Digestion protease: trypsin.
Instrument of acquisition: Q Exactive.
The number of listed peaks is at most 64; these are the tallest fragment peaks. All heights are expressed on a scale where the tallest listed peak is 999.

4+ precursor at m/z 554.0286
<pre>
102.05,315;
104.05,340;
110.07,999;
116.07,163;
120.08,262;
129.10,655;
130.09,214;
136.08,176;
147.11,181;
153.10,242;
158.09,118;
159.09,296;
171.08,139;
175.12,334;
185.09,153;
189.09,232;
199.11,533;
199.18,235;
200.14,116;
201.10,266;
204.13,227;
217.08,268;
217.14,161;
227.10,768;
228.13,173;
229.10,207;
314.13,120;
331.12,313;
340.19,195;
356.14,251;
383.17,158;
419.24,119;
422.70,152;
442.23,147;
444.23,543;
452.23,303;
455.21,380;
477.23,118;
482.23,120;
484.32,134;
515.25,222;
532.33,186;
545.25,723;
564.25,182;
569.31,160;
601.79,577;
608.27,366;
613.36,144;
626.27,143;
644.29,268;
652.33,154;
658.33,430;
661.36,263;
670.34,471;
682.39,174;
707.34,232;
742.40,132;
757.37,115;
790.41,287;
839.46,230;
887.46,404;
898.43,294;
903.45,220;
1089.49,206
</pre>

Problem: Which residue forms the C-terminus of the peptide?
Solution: Lysine, i.e. K.

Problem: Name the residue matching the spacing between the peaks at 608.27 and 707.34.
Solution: The difference is 99.07, which corresponds to valine (V), residue mass 99.07.

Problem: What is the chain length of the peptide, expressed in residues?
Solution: The peptide is 21 residues long.

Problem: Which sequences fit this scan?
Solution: KSPELDPMLLSGTHVMEGSGK (confidence 0.99)

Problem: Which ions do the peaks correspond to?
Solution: immonium E at 102.05, immonium M at 104.05, immonium H at 110.07, y1-H2O at 129.10, y1-NH3 at 130.09, y1 at 147.11, b2-NH3 at 199.11, y2 at 204.13, int(SPE) at 314.13, int(EGSG) at 331.12, int(PEL) at 340.19, int(SGTH) at 383.17, y8^2 at 422.70, b4 at 442.23, int(PELD) at 455.21, y5 at 477.23, y15^3 at 515.25, y11^2 at 545.25, y12^2 at 601.79, y6 at 608.27, b6-H2O at 652.33, y13^2 at 658.33, b6 at 670.34, y7 at 707.34, b8 at 898.43, y11 at 1089.49

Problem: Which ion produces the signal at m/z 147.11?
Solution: The peak at m/z 147.11 comes from y1, that is, the last residue (K), charge 1+.

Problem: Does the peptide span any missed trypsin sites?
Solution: No cut occurred after K1, so the count is 1.